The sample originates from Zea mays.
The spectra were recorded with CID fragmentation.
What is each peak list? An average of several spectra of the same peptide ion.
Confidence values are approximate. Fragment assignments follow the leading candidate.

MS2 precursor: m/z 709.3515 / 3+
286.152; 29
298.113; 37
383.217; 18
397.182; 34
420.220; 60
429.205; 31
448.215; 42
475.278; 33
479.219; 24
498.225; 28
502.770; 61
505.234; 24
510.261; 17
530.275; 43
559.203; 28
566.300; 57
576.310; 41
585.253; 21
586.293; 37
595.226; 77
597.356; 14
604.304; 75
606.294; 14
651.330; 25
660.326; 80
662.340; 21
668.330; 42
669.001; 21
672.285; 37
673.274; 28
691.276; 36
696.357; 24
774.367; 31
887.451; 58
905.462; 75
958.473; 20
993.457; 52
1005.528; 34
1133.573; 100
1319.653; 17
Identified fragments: y6 = 595.226, y9 +WVL = 993.457, b5 = 448.215, b6 +G = 505.234, b7 +V = 604.304, b10 +STL = 905.462, b12 +VE = 1133.573, b13 +W = 1319.653, b7-H2O = 586.293, b9-H2O = 774.367, b10-H2O = 887.451, a5 = 420.220, a7 = 576.310, WV internal = 286.152, LNNS internal = 429.205
Rank 1: AATGFGVSTLVEWVLNNSSSS 0.90
Intensity explained: 48%